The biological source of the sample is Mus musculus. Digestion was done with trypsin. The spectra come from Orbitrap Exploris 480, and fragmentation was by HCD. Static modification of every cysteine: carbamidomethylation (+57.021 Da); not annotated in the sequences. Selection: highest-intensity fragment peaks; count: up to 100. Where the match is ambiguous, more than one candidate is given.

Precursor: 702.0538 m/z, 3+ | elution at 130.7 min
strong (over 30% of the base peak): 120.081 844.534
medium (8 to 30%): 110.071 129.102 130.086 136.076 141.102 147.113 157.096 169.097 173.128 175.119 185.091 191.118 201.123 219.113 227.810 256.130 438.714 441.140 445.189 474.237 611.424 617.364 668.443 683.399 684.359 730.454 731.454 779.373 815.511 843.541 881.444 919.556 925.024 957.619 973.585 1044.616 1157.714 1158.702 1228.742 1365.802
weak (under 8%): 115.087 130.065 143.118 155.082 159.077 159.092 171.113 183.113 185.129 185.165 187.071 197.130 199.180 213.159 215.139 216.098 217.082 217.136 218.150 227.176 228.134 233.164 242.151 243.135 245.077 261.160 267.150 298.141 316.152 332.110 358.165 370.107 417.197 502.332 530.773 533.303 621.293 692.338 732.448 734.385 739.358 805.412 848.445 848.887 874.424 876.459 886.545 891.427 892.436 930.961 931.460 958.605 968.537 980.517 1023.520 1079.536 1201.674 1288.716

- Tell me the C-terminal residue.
  Arginine [R].

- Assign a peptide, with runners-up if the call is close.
    APSPDTAVHALASAFGPLLLR	very strong

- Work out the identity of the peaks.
  110.071 is Imm-H; 120.081 is Imm-F; 141.102 is a(2); 169.097 is b(2); 175.119 is y(1); 228.134 is a(3); 256.130 is b(3); 438.714 is b(9)^2+; 474.237 is b(10)^2+; 530.773 is b(11)^2+; 611.424 is y(5); 668.443 is y(6); 683.399 is y(13)^2+; 739.358 is b(8); 815.511 is y(7); 886.545 is y(8); 925.024 is y(18)^2+; 968.537 is y(19)^2+; 973.585 is y(9); 1044.616 is y(10); 1157.714 is y(11); 1228.742 is y(12); 1365.802 is y(13)

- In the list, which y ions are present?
  y1, y5, y6, y7, y8, y9, y10, y11, y12, y13, y18 and y19.

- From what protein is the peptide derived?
  Phosphatidylinositol 3-kinase regulatory subunit beta (Pik3r2, O08908), residues 236 to 256.

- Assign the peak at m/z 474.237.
  The peak at m/z 474.237 is assigned to b(10)^2+, which represents the first 10 residues (APSPDTAVHA), charge 2+.